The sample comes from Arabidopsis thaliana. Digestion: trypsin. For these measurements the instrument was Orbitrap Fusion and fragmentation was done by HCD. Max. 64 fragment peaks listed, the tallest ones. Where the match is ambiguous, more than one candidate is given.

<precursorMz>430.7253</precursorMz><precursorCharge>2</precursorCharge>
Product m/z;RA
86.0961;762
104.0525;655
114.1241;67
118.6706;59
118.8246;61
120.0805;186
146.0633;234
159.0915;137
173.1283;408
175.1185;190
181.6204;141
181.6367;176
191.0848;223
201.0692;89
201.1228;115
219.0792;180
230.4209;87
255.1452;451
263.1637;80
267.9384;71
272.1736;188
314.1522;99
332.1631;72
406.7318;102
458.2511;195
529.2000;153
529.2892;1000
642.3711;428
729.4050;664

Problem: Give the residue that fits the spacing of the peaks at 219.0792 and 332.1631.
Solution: Measured gap 113.0839 versus residue mass 113.0841: a match to leucine or isoleucine (L/I).

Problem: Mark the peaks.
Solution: y1 (175.1185), y2 (272.1736), y3 (458.2511), y4 (529.2892), y5 (642.3711), y6 (729.4050), b2 (219.0792), b3 (332.1631), y2-NH3 (255.1452), b2-H2O (201.0692), b3-H2O (314.1522), a2 (191.0848), int. SI-CO (173.1283), int. SI (201.1228), imm L/I (86.0961), imm M (104.0525), imm W (159.0915)

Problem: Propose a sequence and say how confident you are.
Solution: MSIAWPR
P(correct): 99%

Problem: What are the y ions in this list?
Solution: y1, y2, y3, y4, y5 and y6.

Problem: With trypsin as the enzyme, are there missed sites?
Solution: Missed cleavages: none.